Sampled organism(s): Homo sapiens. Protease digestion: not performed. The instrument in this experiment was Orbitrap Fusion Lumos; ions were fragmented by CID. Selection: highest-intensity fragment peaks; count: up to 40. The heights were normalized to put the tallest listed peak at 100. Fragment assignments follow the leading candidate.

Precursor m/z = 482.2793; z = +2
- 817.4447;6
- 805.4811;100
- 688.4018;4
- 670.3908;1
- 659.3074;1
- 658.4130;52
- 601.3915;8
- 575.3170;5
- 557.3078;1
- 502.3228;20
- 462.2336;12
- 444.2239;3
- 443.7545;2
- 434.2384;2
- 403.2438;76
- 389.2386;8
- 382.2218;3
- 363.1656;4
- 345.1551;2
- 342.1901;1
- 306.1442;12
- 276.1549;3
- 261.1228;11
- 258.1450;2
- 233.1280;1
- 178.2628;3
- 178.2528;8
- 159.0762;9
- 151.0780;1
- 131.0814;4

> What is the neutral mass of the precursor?
962.544 Da, where the mass equals 2 times (m/z − 1.00728).

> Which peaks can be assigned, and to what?
ion	m/z
a2	131.0814
b2	159.0762
y2-H2O	258.1450
y2	276.1549
b3	306.1442
b4-H2O	345.1551
b4	363.1656
y3	389.2386
y7++	403.2438
a5	434.2384
b5-H2O	444.2239
b5	462.2336
y4	502.3228
b6-H2O	557.3078
b6	575.3170
y5	601.3915
y6	658.4130
b7-H2O	670.3908
b7	688.4018
y7	805.4811
b8	817.4447

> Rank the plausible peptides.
{"SAFGVIIEK": 0.99}

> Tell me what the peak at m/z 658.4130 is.
The ion y6 gives the peak at m/z 658.4130; it corresponds to the last 6 residues (GVIIEK), charge 1+.

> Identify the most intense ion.
m/z: 805.4811 | Ion: y7 | Description: the last 7 residues (FGVIIEK), charge 1+

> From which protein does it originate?
Mitochondrial import inner membrane translocase subunit Tim23B (TIMM23B, Q5SRD1), residues 139 to 147; the same sequence is also encoded elsewhere (other genes: 1).